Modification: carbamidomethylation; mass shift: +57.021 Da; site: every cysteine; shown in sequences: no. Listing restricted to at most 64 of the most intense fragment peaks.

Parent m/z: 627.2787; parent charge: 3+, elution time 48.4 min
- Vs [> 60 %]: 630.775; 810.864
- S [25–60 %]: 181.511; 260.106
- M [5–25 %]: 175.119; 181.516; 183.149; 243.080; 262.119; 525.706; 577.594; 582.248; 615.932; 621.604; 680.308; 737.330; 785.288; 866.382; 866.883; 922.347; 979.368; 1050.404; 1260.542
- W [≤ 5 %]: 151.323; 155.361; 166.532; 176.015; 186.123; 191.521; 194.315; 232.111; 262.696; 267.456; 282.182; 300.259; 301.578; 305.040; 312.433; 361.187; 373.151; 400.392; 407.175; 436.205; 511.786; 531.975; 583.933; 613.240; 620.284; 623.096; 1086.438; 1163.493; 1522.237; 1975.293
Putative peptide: MQFNVPIAGHGDCYDR
Chance of being right: 99%
Mods: only the fixed ones
Formula: C80H118N24O25S2
Monoisotopic mass: 1878.8141 Da
Precursor mass error: +0.1 ppm
Cleavages seen: 11 of 15
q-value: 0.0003
From protein: NADH dehydrogenase subunit 7 (CHLRE_09g405850v5, Q6V9A8)
Organism: Chlamydomonas reinhardtii
Neutral mass: 1878.814 Da
Order not shown by the fragments: M1-Q2, G11-D12, C13-D15
Annotation:
| m/z | ion |
|---|---|
| 175.119 | y1+ |
| 232.111 | a2+ |
| 243.080 | b2-NH3+ |
| 260.106 | b2+ |
| 262.119 | int FN |
| 282.182 | int PIA |
| 361.187 | int FNV |
| 407.175 | b3+ |
| 525.706 | y9++ |
| 582.248 | y10++ |
| 613.240 | y4+ |
| 620.284 | b5+ |
| 621.604 | prec-NH3+++ |
| 630.775 | y11++ |
| 680.308 | y12++ |
| 737.330 | y13++ |
| 785.288 | y6+ |
| 810.864 | y14++ |
| 866.382 | y15-NH3++ |
| 866.883 | y15-NH3++ isotope |
| 922.347 | y7+ |
| 979.368 | y8+ |
| 1050.404 | y9+ |
| 1163.493 | y10+ |
| 1260.542 | y11+ |

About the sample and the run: Taxon: Chlamydomonas reinhardtii. Conditions of this sample: strain: CC-4422 (dhc1b-3, mt+); genotype: dhc1b-3 temperature-sensitive dynein-2 heavy chain mutant; material: cilia; treatment: 34 °C for 10 hours, in situ DSSO cross-linking; medium: Tris-acetate-phosphate (TAP); extract: DSSO cross-linked peptides, size exclusion chromatography fraction; fraction: SEC B12. Protease for the digest: trypsin. Instrument used: Orbitrap Eclipse.